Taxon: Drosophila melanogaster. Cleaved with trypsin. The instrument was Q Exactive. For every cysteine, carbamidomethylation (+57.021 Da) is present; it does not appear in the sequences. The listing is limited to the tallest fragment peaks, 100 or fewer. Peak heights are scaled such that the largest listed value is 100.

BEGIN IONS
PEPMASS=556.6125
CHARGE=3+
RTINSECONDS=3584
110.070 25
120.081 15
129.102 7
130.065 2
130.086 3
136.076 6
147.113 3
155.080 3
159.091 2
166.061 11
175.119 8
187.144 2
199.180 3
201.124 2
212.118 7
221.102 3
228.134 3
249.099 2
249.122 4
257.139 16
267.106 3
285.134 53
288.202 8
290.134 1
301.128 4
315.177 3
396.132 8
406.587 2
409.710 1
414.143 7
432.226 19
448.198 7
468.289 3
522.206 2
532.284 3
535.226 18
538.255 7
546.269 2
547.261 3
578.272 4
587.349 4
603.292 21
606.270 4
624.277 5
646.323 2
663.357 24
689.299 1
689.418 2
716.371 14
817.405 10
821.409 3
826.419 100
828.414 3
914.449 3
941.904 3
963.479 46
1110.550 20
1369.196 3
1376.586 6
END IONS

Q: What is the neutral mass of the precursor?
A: With 1.00728 as the proton mass, (m/z − 1.00728) × 3 = 1666.816 Da.

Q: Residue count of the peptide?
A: The peptide has 15 residues.

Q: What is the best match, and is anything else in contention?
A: EHM[+15.9949]PIINTLGNPGMK (confident)

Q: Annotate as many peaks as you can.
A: 110.070 [H immonium]; 129.102 [y1-18]; 130.086 [y1-17]; 147.113 [y1]; 249.099 [b2-18]; 267.106 [b2]; 396.132 [b3-18]; 414.143 [b3]; 432.226 [y4]; 546.269 [y5]; 603.292 [y6]; 606.270 [b5-18]; 624.277 [b5]; 716.371 [y7]; 914.449 [y9-17]
Likely also present: FHYNFNLR (2+, m/z 555.78): 175.119 [y1]; 285.134 [b2]; 288.202 [y2]; 448.198 [b3]; 663.357 [y5]; 826.419 [y6]; 963.479 [y7]